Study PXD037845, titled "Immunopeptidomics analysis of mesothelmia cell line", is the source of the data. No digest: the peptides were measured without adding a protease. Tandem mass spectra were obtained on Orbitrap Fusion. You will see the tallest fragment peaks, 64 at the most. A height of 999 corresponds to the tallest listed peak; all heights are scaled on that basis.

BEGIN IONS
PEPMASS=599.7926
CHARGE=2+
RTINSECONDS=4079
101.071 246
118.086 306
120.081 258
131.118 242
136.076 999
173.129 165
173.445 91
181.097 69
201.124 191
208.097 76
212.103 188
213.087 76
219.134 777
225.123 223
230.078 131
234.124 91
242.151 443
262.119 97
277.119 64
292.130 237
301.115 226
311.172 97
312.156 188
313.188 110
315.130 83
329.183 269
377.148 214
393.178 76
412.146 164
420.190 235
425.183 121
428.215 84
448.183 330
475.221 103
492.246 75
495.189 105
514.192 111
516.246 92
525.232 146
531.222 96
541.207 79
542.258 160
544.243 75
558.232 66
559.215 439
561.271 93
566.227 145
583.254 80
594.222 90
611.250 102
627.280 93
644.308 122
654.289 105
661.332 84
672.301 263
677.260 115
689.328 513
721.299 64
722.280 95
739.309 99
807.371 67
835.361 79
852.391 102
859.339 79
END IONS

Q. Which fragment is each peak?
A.
- 118.086: y1
- 219.134: y2
- 242.151: b2
- 313.188: b3
- 428.215: b4
- 542.258: b5
- 689.328: b6
- 852.391: b7
- 201.124: y2-H2O
- 329.183: y3-H2O
- 492.246: y4-H2O
- 225.123: b2-NH3
- 525.232: b5-NH3
- 672.301: b6-NH3
- 835.361: b7-NH3
- 661.332: a6
- 230.078: internal DN
- 234.124: internal NF-CO
- 262.119: internal NF
- 292.130: internal YQ
- 301.115: internal ADN
- 315.130: internal QAD
- 377.148: internal DNF
- 393.178: internal YQT
- 425.183: internal NFY
- 448.183: internal ADNF
- 101.071: imm Q
- 120.081: imm F
- 136.076: imm Y

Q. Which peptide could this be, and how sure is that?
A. LQADNFYQTV
Confidence in the match: 99%
Alternative assignments: none close

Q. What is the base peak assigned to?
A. Ion: imm Y. m/z: 136.076. Corresponds to the immonium ion of tyrosine.

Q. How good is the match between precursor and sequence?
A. Calc. m/z 599.7906, error +3.4 ppm.

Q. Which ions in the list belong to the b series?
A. b2, b3, b4, b5, b6 and b7.

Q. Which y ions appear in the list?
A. y1 and y2.